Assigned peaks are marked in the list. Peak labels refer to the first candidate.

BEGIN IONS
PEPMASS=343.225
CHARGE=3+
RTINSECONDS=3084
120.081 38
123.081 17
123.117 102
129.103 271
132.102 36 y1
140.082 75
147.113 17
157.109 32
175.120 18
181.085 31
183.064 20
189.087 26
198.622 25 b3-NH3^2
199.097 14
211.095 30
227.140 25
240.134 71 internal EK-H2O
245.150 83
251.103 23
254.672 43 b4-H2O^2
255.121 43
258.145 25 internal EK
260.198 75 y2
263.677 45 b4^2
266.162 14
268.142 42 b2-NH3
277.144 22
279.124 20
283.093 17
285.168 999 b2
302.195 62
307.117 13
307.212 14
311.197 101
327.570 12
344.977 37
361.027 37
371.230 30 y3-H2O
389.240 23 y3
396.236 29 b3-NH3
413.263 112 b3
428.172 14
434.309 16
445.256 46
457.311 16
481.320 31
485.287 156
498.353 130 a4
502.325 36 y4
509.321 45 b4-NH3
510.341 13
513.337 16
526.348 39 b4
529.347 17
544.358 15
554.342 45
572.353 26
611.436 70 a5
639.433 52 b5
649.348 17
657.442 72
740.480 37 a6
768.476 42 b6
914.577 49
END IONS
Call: RQKLLEKI (0.99)
Elemental formula: C46H86N14O12; Calculated mass: 1026.6550 Da; Cleavages seen: 6 of 7; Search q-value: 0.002; Source protein: Structural maintenance of chromosomes protein 3 (SMC3, Q9UQE7); Protein's organism: Homo sapiens; Measured neutral mass: 1026.653 Da; Stretches of unproven order: R1-Q2

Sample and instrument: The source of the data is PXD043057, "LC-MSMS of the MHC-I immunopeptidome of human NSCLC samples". Sample from Homo sapiens. Recorded for this sample: material: lung tumor tissue; clinical group: non-small cell lung carcinoma; extract: MHC class I immunoprecipitation (W6/32), eluted peptides. Was there a digestion step? No, the peptides were measured without protease treatment. Run on orbitrap.